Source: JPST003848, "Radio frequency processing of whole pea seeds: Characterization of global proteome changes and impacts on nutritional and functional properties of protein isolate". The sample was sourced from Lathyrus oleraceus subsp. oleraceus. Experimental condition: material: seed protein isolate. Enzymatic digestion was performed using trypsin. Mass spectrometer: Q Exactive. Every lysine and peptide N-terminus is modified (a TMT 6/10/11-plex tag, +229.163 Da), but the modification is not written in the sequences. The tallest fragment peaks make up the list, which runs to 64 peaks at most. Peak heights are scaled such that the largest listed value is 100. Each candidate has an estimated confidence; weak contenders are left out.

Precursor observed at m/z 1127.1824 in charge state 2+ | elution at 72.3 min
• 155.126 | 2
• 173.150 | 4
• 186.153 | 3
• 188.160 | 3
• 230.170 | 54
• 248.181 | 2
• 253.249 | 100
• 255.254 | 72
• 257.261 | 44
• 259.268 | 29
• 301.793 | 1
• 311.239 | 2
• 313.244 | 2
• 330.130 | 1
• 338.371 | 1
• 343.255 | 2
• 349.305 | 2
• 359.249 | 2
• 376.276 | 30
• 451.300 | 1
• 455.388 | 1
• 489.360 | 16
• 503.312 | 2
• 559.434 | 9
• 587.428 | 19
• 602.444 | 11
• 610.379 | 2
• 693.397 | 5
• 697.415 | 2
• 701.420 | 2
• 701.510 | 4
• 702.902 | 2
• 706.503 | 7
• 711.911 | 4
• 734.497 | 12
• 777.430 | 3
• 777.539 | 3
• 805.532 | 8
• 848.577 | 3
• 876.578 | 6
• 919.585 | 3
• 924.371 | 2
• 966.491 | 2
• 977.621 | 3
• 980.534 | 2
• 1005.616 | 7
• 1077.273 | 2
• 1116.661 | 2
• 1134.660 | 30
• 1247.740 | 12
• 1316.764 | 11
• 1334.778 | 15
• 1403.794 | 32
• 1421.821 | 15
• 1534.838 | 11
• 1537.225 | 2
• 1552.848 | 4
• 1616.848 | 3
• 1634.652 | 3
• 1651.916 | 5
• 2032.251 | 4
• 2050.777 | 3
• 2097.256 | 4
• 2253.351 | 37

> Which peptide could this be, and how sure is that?
KFAAEEISSMVLIK
Conf.: 0.99

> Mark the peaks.
230.170 intact tag, 330.130 internal AEE, 359.249 y1-NH3, 376.276 y1, 489.360 y2, 559.434 a1, 587.428 b1, 602.444 y3, 701.510 y4, 706.503 a2, 734.497 b2, 777.539 a3, 805.532 b3, 848.577 a4, 876.578 b4, 919.585 y6, 977.621 a5, 1005.616 b5, 1134.660 b6, 1247.740 b7, 1316.764 b8-H2O, 1334.778 b8, 1403.794 b9-H2O, 1534.838 b10-H2O, 1552.848 b10, 1651.916 b11, 2253.351 p